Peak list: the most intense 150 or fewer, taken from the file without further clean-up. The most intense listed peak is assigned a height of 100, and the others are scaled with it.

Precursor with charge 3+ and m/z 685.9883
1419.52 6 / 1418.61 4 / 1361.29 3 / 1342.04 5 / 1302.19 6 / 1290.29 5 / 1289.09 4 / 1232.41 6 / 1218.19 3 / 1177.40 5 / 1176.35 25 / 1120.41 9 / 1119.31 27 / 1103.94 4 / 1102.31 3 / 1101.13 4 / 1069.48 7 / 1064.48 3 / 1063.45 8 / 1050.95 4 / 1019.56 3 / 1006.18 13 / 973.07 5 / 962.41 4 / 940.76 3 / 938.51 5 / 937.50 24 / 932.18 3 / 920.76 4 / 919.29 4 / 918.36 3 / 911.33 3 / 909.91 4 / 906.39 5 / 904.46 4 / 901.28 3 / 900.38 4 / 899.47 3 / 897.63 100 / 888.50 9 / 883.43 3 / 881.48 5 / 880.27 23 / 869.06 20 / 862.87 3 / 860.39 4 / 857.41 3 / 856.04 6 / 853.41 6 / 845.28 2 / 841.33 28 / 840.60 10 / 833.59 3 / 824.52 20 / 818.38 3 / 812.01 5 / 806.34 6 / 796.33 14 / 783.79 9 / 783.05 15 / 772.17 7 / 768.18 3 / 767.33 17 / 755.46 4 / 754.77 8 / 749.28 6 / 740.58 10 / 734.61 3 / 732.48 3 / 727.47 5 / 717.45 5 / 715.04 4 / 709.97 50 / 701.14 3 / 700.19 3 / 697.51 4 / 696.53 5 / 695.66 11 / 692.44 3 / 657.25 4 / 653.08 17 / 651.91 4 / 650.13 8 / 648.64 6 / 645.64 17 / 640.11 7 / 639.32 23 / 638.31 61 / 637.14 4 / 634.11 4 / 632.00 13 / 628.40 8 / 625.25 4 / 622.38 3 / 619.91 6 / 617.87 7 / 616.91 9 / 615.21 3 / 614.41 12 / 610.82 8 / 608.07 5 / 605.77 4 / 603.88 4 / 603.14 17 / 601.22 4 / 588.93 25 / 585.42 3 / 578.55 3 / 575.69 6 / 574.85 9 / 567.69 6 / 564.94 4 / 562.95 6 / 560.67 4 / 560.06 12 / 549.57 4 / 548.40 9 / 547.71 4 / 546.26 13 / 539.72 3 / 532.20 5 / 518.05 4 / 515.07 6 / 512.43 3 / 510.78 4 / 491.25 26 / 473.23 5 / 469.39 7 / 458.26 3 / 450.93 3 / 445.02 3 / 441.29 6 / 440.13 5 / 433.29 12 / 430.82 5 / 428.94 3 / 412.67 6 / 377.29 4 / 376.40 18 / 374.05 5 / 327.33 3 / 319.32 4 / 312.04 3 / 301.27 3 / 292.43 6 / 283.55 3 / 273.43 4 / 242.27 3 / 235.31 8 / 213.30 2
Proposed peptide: unknown

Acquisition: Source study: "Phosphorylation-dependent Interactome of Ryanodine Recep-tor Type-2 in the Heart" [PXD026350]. Sample: Mus musculus. The peptides come from proteins digested with trypsin. For these measurements the instrument was LTQ Orbitrap Discovery and fragmentation was done by CID. Fragment masses are of low resolution, good to about 0.5 m/z.